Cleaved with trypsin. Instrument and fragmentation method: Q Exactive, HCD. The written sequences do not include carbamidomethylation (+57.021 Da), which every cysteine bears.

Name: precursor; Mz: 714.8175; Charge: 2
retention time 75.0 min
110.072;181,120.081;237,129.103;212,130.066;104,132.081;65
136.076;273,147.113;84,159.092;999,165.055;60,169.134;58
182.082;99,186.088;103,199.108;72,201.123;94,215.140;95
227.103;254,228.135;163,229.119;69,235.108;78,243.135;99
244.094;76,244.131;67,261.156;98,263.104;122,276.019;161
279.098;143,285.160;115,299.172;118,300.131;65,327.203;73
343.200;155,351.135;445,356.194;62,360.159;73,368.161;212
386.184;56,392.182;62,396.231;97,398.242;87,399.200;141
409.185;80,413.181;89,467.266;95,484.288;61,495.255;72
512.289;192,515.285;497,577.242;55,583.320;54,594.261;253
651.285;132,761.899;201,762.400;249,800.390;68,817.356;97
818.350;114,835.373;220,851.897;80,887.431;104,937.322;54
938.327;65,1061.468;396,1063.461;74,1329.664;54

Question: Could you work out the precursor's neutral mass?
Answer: That works out to 1427.620 Da: (m/z − 1.00728) × 2.

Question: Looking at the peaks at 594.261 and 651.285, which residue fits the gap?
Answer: The gap comes to 57.024. The residue that fits is glycine (G), residue mass 57.021.

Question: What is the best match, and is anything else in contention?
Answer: VGHDNAGPSPEWY - 99%

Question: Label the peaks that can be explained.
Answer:
y1	182.08
y2	368.16
b4	409.19
b6	594.26
b7	651.29
b9	835.37
b11	1061.47
b6-17	577.24
b9-18	817.36
b9-17	818.35
a2	129.10
internal PEW	413.18
imm(H)	110.07
imm(Y)	136.08
imm(W)	159.09

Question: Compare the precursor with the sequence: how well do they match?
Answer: Since the calculated m/z is 714.8126, the error works out to +6.9 ppm.

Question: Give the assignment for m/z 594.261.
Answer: m/z: 594.261 | Ion: b6 | Description: the first 6 residues (VGHDNA), charge 1+

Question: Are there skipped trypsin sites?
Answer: Zero missed sites.

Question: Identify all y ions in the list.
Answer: y1 and y2.